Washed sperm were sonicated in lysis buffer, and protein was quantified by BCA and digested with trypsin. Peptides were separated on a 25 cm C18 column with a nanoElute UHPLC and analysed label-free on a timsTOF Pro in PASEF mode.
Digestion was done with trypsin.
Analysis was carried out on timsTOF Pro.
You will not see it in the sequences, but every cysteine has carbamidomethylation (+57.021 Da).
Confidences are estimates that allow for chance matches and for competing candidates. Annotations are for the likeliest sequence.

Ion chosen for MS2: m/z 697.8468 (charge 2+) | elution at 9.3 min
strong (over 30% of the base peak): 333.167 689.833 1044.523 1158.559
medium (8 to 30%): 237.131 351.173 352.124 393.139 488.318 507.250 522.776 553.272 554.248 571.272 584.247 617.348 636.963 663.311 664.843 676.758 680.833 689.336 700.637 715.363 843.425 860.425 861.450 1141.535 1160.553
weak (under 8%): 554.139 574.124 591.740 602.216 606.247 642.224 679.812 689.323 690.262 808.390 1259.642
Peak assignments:
488.318 y4
617.348 y5
860.425 y7
1044.523 y9
1158.559 y10
237.131 b2
351.173 b3
663.311 b6
715.363 y6-NH3
843.425 y7-NH3
1141.535 y10-NH3
571.272 y10-NH3++
333.167 b3-H2O
689.336 prec-NH3++
Best hit: HVNPSQDELTVR
Certainty: very likely
Modifications: none; Elemental formula: C58H95N19O21; Calculated mass: 1393.6950 Da; Matched intensity: 59%; Neutral mass: 1393.679 Da; Order taken from the database: H1-V2, P4-S5, L9-R12